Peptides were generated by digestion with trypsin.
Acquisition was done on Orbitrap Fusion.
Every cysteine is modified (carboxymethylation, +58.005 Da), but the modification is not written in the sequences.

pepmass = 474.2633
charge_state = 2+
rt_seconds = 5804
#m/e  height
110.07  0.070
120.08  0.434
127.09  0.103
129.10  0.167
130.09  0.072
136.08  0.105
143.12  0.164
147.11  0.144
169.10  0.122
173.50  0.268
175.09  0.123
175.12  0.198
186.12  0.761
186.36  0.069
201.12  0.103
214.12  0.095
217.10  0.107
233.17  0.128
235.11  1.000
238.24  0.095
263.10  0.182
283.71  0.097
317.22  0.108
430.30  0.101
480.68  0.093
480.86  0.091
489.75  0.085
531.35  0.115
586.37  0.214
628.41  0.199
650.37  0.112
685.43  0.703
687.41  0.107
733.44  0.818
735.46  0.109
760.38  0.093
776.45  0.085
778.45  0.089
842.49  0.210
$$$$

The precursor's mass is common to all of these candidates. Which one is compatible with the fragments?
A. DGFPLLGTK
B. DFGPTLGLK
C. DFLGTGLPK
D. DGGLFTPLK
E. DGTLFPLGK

Select B (DFGPTLGLK).

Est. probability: 0.99
Annotation: 120.08 -> imm F | 129.10 -> y_1-H2O+ | 130.09 -> y_1-NH3+ | 147.11 -> y_1+ | 235.11 -> a_2+ | 263.10 -> b_2+ | 317.22 -> y_3+ | 430.30 -> y_4+ | 531.35 -> y_5+ | 628.41 -> y_6+ | 685.43 -> y_7+